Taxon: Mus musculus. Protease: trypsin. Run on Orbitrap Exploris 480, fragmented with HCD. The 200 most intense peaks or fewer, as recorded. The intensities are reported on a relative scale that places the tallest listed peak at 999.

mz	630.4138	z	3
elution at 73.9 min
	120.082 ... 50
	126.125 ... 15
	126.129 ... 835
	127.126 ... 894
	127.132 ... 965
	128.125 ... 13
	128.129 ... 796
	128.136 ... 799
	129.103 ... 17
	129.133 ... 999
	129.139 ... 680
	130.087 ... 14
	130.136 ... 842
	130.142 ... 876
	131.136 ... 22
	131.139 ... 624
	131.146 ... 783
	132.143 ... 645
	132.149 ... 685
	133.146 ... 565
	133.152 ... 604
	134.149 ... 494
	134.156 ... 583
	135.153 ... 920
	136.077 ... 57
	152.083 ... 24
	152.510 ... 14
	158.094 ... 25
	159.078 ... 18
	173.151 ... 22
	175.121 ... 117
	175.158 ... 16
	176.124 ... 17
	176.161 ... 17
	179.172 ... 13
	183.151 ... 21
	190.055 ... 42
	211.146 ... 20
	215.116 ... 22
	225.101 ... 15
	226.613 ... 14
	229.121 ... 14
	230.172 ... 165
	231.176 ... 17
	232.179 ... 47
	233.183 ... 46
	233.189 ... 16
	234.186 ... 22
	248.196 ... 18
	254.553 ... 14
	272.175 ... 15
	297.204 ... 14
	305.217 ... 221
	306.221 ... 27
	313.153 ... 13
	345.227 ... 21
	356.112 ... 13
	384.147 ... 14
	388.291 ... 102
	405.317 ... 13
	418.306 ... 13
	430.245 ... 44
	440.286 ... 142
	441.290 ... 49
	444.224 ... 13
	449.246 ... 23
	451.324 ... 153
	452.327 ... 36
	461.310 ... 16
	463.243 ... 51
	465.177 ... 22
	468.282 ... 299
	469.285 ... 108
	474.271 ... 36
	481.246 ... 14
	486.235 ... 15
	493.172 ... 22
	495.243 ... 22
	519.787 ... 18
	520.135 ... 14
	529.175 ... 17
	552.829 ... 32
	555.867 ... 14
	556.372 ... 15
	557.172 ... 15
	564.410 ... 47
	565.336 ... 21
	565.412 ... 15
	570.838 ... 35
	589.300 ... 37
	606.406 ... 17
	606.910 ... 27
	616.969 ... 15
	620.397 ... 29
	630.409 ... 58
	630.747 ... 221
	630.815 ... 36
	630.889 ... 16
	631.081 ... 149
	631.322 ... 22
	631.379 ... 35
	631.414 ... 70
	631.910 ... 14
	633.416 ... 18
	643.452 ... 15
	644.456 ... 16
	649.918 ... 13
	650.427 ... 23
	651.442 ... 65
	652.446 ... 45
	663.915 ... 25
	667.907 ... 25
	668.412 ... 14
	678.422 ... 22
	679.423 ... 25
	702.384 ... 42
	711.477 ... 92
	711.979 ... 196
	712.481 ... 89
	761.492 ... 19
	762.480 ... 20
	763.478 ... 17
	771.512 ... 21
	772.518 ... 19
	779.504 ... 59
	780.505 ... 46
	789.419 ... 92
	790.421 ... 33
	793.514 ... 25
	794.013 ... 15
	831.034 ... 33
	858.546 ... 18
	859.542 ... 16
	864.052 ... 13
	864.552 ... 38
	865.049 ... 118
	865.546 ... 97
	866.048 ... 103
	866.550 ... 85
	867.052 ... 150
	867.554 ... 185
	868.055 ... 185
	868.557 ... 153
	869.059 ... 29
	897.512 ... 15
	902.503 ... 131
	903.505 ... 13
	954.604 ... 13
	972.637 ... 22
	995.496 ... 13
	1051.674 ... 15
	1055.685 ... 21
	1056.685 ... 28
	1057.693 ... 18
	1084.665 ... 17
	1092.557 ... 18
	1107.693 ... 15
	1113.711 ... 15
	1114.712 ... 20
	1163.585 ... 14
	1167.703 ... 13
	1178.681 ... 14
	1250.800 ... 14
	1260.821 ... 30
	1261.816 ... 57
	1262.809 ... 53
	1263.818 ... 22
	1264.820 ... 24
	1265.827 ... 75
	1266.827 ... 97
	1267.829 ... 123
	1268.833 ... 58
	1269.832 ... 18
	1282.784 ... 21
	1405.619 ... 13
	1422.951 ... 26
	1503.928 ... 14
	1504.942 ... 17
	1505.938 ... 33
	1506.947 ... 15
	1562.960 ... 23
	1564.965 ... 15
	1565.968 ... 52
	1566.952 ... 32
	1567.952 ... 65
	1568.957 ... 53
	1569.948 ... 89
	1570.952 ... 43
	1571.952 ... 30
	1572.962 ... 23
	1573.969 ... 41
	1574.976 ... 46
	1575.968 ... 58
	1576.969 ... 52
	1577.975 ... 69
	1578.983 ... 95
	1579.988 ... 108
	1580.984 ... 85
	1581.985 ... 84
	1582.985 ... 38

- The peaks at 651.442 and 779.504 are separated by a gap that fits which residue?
  For a gap of 128.062, the match is glutamine (Q), with residue mass 128.059.

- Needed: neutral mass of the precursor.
  Multiplying (m/z − 1.00728) by 3 gives a neutral mass of 1888.220 Da.

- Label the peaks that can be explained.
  [(451.32, "y1 +K(tmtpro)"), (564.41, "y2 +L"), (651.44, "y3 +S"), (779.50, "y4 +Q"), (606.41, "y5++ +K(tmtpro)"), (711.48, "y7++ +PI"), (468.28, "b1 +(tmtpro)-Y"), (565.34, "b2 +P"), (678.42, "b3 +I"), (555.87, "b4++ +K(tmtpro)"), (761.49, "y4-H2O"), (762.48, "y4-NH3"), (440.29, "a1"), (650.43, "a3"), (630.41, "precursor+++"), (643.45, "internal PIK(tmtpro)"), (771.51, "internal PIK(tmtpro)Q"), (858.55, "internal PIK(tmtpro)QS"), (136.08, "Y immonium"), (305.22, "cleaved tag"), (126.13, "reporter ion"), (126.13, "reporter ion"), (127.13, "reporter ion"), (127.13, "reporter ion"), (128.13, "reporter ion"), (128.13, "reporter ion"), (128.14, "reporter ion"), (129.13, "reporter ion"), (129.14, "reporter ion"), (130.14, "reporter ion"), (130.14, "reporter ion"), (131.14, "reporter ion"), (131.14, "reporter ion"), (131.15, "reporter ion"), (132.14, "reporter ion"), (132.15, "reporter ion"), (133.15, "reporter ion"), (133.15, "reporter ion"), (134.15, "reporter ion"), (134.16, "reporter ion"), (135.15, "reporter ion"), (306.22, "cleaved tag 13C"), (441.29, "a1 13C"), (452.33, "y1 13C"), (469.29, "b1 13C"), (556.37, "b4++ 13C"), (565.41, "y2 13C"), (652.45, "y3 13C"), (763.48, "y4-NH3 13C"), (772.52, "internal PIK(tmtpro)Q 13C"), (780.51, "y4 13C")]

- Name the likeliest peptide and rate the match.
  (tmtpro)-YPIK(tmtpro)QSLK(tmtpro)
How sure: confident